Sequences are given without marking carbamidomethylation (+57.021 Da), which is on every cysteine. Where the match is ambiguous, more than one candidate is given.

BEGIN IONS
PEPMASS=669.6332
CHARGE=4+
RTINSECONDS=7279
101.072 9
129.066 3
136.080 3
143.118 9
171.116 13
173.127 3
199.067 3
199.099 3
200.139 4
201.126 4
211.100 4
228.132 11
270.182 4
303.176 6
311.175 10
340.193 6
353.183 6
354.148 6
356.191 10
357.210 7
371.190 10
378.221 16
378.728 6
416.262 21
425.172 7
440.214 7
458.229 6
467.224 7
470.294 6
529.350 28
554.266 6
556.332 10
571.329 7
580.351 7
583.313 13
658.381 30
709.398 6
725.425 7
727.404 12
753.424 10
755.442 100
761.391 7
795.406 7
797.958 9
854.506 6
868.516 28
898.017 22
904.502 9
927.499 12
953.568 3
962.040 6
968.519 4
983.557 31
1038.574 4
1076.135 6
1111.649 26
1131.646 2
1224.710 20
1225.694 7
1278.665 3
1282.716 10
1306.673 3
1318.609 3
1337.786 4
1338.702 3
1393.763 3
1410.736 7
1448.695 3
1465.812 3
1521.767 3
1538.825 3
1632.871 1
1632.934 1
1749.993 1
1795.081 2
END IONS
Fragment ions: 303.176: y2+ | 416.262: y3+ | 529.350: y4+ | 658.381: y5+ | 755.442: y6+ | 378.221: y6++ | 868.516: y7+ | 983.557: y8+ | 1111.649: y9+ | 556.332: y9++ | 1224.710: y10+ | 797.958: y13++ | 854.506: y14++ | 898.017: y15++ | 962.040: y16++ | 171.116: b2+ | 270.182: b3+ | 583.313: b6+ | 753.424: b8+ | 968.519: b10+ | 1338.702: b13+ | 904.502: b17++ | 1038.574: y18-NH3++ | 143.118: a2+ | 353.183: int(IEQ-H2O) | 356.191: int(VQQ) | 371.190: int(IEQ) | 470.294: int(LIKD) | 101.072: Q immonium
Possible identities:
* AVVQQGGLQSIEQLIKDLPELLQR 0.99
Modified residues: none
Chemical formula: C118H203N33O37
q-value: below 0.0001
Residues whose order the peaks leave open: A1-V2, Q4-G6, G7-L8, E12-Q13, Q23-R24

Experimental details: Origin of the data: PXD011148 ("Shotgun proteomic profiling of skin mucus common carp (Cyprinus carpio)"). Sample from Cyprinus carpio. Sample details: material: skin mucus; treatment: Ichthyophthirius multifiliis exposure by cohabitation; time: 1 day post-exposure; group: exposed 1 day. Proteins were cut into peptides with trypsin. Instrument: TripleTOF 5600.